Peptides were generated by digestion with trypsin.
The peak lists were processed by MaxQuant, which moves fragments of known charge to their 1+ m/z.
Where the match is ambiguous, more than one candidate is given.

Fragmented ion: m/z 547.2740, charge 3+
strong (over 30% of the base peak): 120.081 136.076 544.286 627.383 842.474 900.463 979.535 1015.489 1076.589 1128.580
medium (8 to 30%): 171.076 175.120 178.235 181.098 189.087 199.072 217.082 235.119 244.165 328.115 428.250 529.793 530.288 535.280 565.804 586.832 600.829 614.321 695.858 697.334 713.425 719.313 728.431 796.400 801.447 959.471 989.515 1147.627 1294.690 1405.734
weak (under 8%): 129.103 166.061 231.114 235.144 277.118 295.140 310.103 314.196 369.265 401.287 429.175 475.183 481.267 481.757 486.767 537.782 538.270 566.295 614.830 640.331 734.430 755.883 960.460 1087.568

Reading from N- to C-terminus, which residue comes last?
It is arginine (R).

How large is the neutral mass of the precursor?
(m/z − 1.00728) × 3 = 1638.800 Da.

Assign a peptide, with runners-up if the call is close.
  ESEFAPHNTPEILR (0.99)

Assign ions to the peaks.
1076.589 = y9 | 979.535 = y8 | 842.474 = y7 | 627.383 = y5 | 120.081 = F immonium | 235.119 = int PH | 1147.627 = y10 | 1294.690 = y11 | 1405.734 = y12-H2O | 728.431 = y6 | 328.115 = b3-H2O | 199.072 = b2-H2O | 217.082 = b2 | 189.087 = a2 | 175.120 = y1 | 529.793 = y9-H2O++ | 530.288 = y9-NH3++ | 565.804 = y10-NH3++ | 401.287 = y3 | 475.183 = b4-H2O | 277.118 = int EF | 481.757 = y8-NH3++ | 481.267 = y8-H2O++ | 314.196 = y5++ | 755.883 = y13++

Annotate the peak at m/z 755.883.
You are looking at y13++ at m/z 755.883, which corresponds to the last 13 residues (SEFAPHNTPEILR), charge 2+.

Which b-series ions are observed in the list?
b2.

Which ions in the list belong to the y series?
y1, y3, y5, y6, y7, y8, y9, y10, y11 and y13.